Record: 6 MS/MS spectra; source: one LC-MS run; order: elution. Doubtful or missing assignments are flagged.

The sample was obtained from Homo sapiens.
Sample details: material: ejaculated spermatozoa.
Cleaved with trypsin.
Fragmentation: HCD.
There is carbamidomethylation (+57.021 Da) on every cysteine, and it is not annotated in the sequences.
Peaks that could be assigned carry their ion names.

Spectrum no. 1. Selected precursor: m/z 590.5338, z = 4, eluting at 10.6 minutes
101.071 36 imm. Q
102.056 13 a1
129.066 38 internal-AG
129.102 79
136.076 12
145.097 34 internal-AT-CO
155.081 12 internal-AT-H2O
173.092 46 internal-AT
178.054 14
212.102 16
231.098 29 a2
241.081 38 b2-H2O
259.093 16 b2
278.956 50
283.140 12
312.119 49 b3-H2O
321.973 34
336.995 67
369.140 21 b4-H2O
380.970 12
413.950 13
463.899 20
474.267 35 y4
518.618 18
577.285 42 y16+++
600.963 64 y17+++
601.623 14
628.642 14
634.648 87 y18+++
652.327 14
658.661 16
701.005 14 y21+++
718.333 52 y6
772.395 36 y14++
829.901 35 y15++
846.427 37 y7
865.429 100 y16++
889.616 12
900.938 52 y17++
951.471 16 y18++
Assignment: EEAGATAADEGRGQAVKEDTTPR
Chance of being right: 0.90

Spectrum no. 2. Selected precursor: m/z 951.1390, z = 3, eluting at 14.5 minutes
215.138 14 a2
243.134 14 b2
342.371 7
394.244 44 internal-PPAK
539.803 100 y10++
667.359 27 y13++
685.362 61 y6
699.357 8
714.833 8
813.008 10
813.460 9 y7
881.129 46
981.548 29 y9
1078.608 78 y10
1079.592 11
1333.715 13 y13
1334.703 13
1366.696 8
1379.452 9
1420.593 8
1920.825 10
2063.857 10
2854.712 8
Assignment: LEMTAAKNTNNN(deam)QSPSAPPAKPPSTQR
Chance of being right: 0.15
Lower-ranked matches: LEMTAAKN(deam)TNNNQSPSAPPAKPPSTQR - 0.15; LEMTAAKNTN(deam)NNQSPSAPPAKPPSTQR - 0.10; LEMTAAKNTNN(deam)NQSPSAPPAKPPSTQR - 0.10
The doubt is over which residue is modified.

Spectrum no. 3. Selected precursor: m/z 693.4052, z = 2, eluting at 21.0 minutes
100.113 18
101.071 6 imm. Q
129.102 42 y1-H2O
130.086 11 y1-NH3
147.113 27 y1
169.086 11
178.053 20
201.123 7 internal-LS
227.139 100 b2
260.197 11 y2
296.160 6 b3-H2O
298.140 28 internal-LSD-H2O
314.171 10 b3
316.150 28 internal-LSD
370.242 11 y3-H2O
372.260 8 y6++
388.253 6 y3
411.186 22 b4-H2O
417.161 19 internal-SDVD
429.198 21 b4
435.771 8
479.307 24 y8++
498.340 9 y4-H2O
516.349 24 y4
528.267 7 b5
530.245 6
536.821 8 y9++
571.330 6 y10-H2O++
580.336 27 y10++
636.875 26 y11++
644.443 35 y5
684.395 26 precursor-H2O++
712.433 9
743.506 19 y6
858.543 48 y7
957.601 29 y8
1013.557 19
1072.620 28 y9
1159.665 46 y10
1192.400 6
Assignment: (ac)-ALSDVDVKKQIK
Chance of being right: 0.99

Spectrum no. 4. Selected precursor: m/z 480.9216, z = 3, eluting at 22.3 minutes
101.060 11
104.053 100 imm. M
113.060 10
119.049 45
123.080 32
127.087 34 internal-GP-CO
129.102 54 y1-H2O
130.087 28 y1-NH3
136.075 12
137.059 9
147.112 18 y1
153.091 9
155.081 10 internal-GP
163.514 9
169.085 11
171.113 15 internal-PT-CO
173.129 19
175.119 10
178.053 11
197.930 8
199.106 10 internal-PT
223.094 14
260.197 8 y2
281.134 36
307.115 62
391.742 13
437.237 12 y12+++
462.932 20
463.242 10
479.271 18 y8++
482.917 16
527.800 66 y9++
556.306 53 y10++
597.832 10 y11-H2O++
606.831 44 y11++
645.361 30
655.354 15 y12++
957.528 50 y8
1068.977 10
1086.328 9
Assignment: MPTGPPEDRLSLK
Chance of being right: 0.99

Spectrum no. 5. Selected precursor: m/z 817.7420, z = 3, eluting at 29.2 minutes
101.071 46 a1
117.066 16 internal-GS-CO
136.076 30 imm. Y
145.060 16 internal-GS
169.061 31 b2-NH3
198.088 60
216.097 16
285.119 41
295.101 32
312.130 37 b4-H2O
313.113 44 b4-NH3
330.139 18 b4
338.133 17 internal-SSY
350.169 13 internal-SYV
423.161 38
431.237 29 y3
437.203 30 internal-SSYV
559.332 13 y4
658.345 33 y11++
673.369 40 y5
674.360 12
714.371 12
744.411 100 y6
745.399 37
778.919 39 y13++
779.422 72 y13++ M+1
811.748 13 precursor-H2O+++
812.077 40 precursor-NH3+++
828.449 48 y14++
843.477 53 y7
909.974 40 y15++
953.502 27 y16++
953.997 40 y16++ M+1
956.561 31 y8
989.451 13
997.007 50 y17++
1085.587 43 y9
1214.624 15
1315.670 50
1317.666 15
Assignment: QGGSQ(deam)SSYVLQTEELVANKQQR
Chance of being right: 0.60
Lower-ranked matches: Q(deam)GGSQSSYVLQTEELVANKQQR - 0.30; QGGSQSSYVLQTEELVANKQQR isolated at M+1 - 0.05

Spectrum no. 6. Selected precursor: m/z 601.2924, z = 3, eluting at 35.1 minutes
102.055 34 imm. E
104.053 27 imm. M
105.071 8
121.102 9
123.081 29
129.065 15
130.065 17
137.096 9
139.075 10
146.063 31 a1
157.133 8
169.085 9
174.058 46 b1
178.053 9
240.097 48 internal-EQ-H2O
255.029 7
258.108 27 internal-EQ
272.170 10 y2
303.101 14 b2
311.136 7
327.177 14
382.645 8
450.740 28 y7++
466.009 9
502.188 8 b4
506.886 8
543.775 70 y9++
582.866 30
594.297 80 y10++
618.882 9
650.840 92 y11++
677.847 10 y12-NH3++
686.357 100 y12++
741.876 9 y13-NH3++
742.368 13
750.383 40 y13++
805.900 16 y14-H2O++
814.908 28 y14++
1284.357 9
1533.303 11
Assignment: (ac)-MEQALTGEAQSRWPR
Chance of being right: 0.99